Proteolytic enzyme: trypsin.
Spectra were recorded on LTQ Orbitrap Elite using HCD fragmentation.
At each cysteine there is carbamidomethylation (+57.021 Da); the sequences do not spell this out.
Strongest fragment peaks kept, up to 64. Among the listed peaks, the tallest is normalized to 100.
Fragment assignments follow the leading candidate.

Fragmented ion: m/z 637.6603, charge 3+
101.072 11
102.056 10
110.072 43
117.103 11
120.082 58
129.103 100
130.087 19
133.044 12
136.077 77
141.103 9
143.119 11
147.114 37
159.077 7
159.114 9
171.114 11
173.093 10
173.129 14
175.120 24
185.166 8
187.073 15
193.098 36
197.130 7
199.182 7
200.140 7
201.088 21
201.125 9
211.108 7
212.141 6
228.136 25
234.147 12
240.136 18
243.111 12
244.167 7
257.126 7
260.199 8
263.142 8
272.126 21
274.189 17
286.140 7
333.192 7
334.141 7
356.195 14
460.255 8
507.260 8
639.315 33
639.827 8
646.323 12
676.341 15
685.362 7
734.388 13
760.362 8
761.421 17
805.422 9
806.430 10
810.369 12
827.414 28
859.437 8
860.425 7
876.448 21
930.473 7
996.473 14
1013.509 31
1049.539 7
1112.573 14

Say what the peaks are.
175.120 y1+ +R, 274.189 y2+ +V, 460.255 y4+ +GE, 761.421 y7+ +STI, 876.448 y8+ +D, 1013.509 y9+ +H, 507.260 y9++, 1112.573 y10+ +V, 734.388 y13++ +VQQ, 827.414 y15++ +GE, 996.473 y9-NH3+, 676.341 y12-NH3++, 240.136 b3-H2O+, 860.425 b17-NH3++, 286.140 int GEV, 356.195 int VQQ, 101.072 immonium Q, 102.056 immonium E, 110.072 immonium H

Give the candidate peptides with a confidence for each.
GSIGEVQQVHDSTIGEVR
Match probability: 99%
Alternative assignments: none in contention
Probably co-isolated: AEAAAVNPTDWK, 2+, precursor 636.82. Ions: 147.114 y1+, 201.088 b2+, 272.126 b3+, 333.192 y2+, 646.323 y5+, 859.437 y7+, 930.473 y8+